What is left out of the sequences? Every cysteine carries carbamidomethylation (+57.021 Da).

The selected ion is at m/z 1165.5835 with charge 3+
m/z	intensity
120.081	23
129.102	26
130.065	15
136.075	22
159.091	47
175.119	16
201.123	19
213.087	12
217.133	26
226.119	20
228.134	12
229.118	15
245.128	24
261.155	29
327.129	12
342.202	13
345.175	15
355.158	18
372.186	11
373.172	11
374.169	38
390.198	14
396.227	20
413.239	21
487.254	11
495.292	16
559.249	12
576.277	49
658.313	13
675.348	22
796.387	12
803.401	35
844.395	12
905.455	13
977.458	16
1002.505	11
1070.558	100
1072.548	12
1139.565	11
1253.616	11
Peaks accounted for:
| m/z | ion |
|---|---|
| 261.155 | y2+ +NK |
| 390.198 | y3+ +E |
| 576.277 | y4+ +W |
| 675.348 | y5+ +V |
| 803.401 | y7+ +GA |
| 487.254 | y9++ +GI |
| 1070.558 | y10+ +P |
| 373.172 | b4+ |
| 977.458 | b10+ |
| 1253.616 | b12+ +LY |
| 129.102 | y1-H2O+ |
| 372.186 | y3-H2O+ |
| 559.249 | y4-NH3+ |
| 658.313 | y5-NH3+ |
| 355.158 | b4-H2O+ |
| 796.387 | b9-H2O+ |
| 1072.548 | b11-H2O+ |
| 345.175 | a4+ |
| 201.123 | int. SL |
| 217.133 | int. PF-CO |
| 226.119 | int. QP |
| 228.134 | int. GIG |
| 245.128 | int. PF |
| 374.169 | int. PFE |
| 413.239 | int. IIAD |
| 495.292 | int. PGIGAV |
| 120.081 | imm(F) |
| 136.075 | imm(Y) |
| 159.091 | imm(W) |
Plausible peptides: {"SN(deam)GIIADAAYLYPFELGNWSLQPGIGAVWENK": "75%"}

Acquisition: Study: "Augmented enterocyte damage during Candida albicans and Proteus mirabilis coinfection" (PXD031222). Species in the dataset: Candida albicans and Proteus mirabilis HI4320. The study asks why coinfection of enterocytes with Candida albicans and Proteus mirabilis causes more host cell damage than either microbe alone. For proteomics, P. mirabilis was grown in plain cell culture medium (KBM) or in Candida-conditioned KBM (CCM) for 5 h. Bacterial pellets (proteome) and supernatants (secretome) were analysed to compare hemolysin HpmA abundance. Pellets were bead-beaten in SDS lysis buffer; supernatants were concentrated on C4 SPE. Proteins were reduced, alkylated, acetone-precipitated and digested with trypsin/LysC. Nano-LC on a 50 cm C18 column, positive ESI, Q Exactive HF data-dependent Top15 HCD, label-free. Sample details: strain: HI4320; medium: KBM cell culture medium; treatment: none (unconditioned medium); time: 5 h. Proteins were subjected to digestion with trypsin. Spectra were acquired on Q Exactive HF.